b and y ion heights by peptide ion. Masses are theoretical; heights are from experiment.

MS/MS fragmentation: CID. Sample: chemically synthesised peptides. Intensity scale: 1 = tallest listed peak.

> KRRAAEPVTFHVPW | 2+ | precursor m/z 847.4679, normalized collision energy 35
696.897: 1.000 "b12++"
647.362: 0.720 "b11++"
712.421: 0.240 "b6"
745.423: 0.170 "b13++"
302.150: 0.110 "y2"
783.420: 0.110 "y13++"
982.515: 0.100 "y8"
583.379: 0.090 "b5"
1392.786: 0.070 "b12"
1409.732: 0.050 "y12"
578.833: 0.040 "b10++"
1156.659: 0.040 "b10"
705.370: 0.030 "y12++"
285.203: 0.020 "b2"
441.304: 0.020 "b3"
538.277: 0.020 "y4"
556.282: 0.020 "y9++"
786.393: 0.020 "y6"
908.542: 0.020 "b8"
1253.631: 0.020 "y11"
1293.717: 0.020 "b11"
401.218: 0.010 "y3"
685.346: 0.010 "y5"
1111.557: 0.010 "y9"

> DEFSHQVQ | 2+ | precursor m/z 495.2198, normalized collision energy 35
745.363: 1.000 "y6"
843.363: 0.910 "b7"
373.185: 0.900 "y6++"
245.077: 0.250 "b2"
598.294: 0.170 "y5"
147.076: 0.160 "y1"
422.185: 0.080 "b7++"
744.295: 0.080 "b6"
246.145: 0.060 "y2"
374.203: 0.060 "y3"
392.145: 0.060 "b3"
479.177: 0.040 "b4"
511.262: 0.040 "y4"
437.706: 0.030 "y7++"
616.236: 0.030 "b5"

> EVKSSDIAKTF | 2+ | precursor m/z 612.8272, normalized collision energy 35
498.772: 1.000 "y9++"
548.306: 0.857 "y10++"
267.134: 0.714 "y2"
530.288: 0.714 "b10++"
579.350: 0.714 "y5"
958.520: 0.714 "b9"
347.692: 0.571 "y6++"
646.304: 0.428 "b6"
868.441: 0.428 "y8"
395.229: 0.286 "y3"
466.266: 0.286 "y4"
830.425: 0.286 "b8"
479.764: 0.143 "b9++"
531.277: 0.143 "b5"
781.409: 0.143 "y7"

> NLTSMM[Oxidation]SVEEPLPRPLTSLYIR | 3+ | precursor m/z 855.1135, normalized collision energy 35
1168.603: 1.000 "y20++"
1118.668: 0.920 "y9"
1009.433: 0.560 "b9"
935.525: 0.460 "y16++"
842.475: 0.410 "y14++"
777.954: 0.360 "y13++"
713.432: 0.300 "y12++"
1074.563: 0.270 "y18++"
608.364: 0.190 "y10++"
801.387: 0.090 "b14++"
892.009: 0.090 "y15++"
781.322: 0.080 "b7"
1138.475: 0.080 "b10"
664.906: 0.070 "y11++"
752.430: 0.060 "y6"
1000.495: 0.060 "b18++"
694.290: 0.050 "b6"
880.390: 0.050 "b8"
962.567: 0.040 "y8"
651.382: 0.030 "y5"
1195.111: 0.030 "b21++"
1348.612: 0.030 "b12"
329.182: 0.020 "b3"
481.787: 0.020 "y8++"
547.254: 0.020 "b5"
559.838: 0.020 "y9++"
865.514: 0.020 "y7"
906.455: 0.020 "b16++"
956.979: 0.020 "b17++"
1057.037: 0.020 "b19++"
1235.528: 0.020 "b11"
1215.721: 0.010 "y10"
1225.145: 0.010 "y21++"

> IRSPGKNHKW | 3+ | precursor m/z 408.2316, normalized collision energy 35
509.799: 1.000 "b9++"
445.751: 0.260 "b8++"
511.299: 0.140 "b5"
205.097: 0.130 "y1"
333.192: 0.080 "y2"
292.651: 0.060 "y4++"
357.224: 0.040 "b3"
470.251: 0.040 "y3"
639.394: 0.040 "b6"
270.192: 0.030 "b2"
320.200: 0.030 "b6++"
377.222: 0.030 "b7++"
584.294: 0.030 "y4"
477.251: 0.020 "y8++"
385.209: 0.010 "y6++"